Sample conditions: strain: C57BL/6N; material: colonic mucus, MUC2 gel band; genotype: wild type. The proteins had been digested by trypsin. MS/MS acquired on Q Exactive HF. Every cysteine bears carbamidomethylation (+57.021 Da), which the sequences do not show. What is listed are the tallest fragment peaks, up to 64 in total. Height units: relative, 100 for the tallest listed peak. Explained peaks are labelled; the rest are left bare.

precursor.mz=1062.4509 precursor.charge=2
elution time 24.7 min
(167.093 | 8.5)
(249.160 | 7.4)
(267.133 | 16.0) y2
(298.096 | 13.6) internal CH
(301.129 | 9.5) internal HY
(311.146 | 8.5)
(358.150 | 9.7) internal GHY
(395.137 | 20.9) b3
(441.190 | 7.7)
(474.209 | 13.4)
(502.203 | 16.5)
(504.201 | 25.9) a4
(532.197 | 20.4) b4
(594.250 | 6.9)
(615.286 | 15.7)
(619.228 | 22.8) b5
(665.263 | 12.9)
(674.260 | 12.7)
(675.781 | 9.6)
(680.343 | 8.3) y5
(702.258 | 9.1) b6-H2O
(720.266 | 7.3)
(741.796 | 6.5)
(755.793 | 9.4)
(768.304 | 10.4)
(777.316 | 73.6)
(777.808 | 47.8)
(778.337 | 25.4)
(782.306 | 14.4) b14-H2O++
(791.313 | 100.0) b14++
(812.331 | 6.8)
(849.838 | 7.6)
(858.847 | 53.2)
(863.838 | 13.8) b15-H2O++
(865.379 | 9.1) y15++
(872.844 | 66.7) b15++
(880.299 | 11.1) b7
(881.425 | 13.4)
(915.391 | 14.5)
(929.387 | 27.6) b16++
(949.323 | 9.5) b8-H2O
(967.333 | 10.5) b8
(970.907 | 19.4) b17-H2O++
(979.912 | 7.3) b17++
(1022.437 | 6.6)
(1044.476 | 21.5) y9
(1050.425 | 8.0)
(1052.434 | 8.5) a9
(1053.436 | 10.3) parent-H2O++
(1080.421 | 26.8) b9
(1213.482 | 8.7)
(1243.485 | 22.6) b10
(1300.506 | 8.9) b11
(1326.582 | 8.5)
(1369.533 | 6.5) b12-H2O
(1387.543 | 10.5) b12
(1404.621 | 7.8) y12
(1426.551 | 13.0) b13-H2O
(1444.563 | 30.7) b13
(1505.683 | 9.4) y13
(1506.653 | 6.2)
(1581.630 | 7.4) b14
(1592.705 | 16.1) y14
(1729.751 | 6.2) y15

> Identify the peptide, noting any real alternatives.
YACHSTCSIYGSGHYITF
Reliability: secure

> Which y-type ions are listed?
y2, y5, y9, y12, y13, y14 and y15.

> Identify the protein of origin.
Mucin-2 (Muc2, Q80Z19), residues 853 to 870.

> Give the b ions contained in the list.
b3, b4, b5, b7, b8, b9, b10, b11, b12, b13, b14, b15, b16 and b17.